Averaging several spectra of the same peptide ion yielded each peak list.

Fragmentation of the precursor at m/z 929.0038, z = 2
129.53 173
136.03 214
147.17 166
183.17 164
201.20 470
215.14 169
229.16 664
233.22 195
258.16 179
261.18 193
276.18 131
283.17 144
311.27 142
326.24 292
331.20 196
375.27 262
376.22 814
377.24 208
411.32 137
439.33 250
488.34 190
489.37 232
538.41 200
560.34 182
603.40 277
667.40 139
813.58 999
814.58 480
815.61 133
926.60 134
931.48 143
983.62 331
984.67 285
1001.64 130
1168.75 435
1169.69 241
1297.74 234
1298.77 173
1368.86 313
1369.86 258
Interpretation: DLFIAEGQGLPIDIVEK, probability 99%
PTMs: none; Bond coverage: 13 of 16; Residues whose order the peaks leave open: D1-L2, G7-Q8, P11-I12
Annotation: 147.17 y1, 201.20 a2, 229.16 b2, 258.16 y2-H2O, 276.18 y2, 375.27 y3, 376.22 b3, 377.24 b3 13C, 488.34 y4, 489.37 b4, 560.34 b5, 603.40 y5, 813.58 y7, 814.58 y7 13C, 926.60 y8, 931.48 b9, 983.62 y9, 1168.75 y11, 1169.69 y11 13C, 1297.74 y12, 1298.77 y12 13C, 1368.86 y13, 1369.86 y13 13C

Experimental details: Sample source (organism): Zea mays. Peptide fragmentation: HCD. Fragments were measured at unit resolution, so match them within 0.5 m/z.